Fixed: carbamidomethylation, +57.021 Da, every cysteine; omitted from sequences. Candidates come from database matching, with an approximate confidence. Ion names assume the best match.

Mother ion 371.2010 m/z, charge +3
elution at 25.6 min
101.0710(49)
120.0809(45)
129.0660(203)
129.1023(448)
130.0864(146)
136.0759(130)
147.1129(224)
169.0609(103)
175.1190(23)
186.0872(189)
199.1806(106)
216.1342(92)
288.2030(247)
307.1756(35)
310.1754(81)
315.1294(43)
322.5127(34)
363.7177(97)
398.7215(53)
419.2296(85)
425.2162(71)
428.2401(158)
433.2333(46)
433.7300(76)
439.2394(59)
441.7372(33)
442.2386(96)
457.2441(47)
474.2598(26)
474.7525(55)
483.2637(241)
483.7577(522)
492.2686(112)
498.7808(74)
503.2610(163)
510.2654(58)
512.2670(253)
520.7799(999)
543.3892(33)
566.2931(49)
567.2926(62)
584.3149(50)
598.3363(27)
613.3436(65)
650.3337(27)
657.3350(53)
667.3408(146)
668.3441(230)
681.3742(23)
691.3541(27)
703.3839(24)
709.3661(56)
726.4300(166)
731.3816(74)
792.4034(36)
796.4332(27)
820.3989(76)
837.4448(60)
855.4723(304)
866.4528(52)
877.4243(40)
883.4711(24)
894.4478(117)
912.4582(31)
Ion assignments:
101.0710 a2
120.0809 immonium F
129.0660 b2
129.1023 y1-H2O
130.0864 y1-NH3
136.0759 immonium Y
147.1129 y1
186.0872 int. GQ
307.1756 y4++
310.1754 y2
315.1294 int. GQE
363.7177 y5++
419.2296 y6-H2O++
428.2401 y6++
457.2441 y3
483.2637 y7-H2O++
483.7577 y7-NH3++
492.2686 y7++
512.2670 y8-NH3++
520.7799 y8++
613.3436 y4
726.4300 y5
855.4723 y6
Proposed peptides:
- AGQELRFYK [0.99]
Modifications: none
Theoretical neutral mass: 1110.5822 Da
Error: -0.9 ppm
Bond coverage: 8 of 8
Stretches of unproven order: none

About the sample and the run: Sample details: run type: standard. The peptide ions were fragmented by HCD. Sample: chemically synthesised peptides.